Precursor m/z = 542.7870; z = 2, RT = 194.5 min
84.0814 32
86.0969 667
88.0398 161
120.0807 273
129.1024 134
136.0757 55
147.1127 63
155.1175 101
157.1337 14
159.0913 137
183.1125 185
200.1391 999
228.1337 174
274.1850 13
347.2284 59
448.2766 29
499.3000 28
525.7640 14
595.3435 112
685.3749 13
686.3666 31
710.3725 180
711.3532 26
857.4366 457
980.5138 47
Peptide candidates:
1. NLFDFTSLK, probability 99%
Molecular formula: C51H77N11O15
Explained intensity: 83%
Backbone bonds with an ion: 6 of 8
Protein: tRNA-cytidine(32) 2-sulfurtransferase (ttcA, Q88MD2)
Species: Pseudomonas putida
Precursor neutral mass: 1083.559 Da
Residues the ladder does not order: N1-L2, S7-L8
Peak identities: 84.0814 -> imm. K-NH3, 86.0969 -> imm. L/I, 88.0398 -> imm. D, 120.0807 -> imm. F, 129.1024 -> y1-H2O+, 147.1127 -> y1+, 200.1391 -> a2+, 228.1337 -> b2+, 347.2284 -> y3+, 448.2766 -> y4+, 595.3435 -> y5+, 710.3725 -> y6+, 857.4366 -> y7+

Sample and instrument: Species: Pseudomonas putida KT2440. The sample: strain: PaW85 (KT2440 isogenic); material: whole cells; genotype: rluA deletion; medium: M9 glucose + casamino acids; time: mid-log phase. Protease used: trypsin. Acquired on LTQ Orbitrap XL.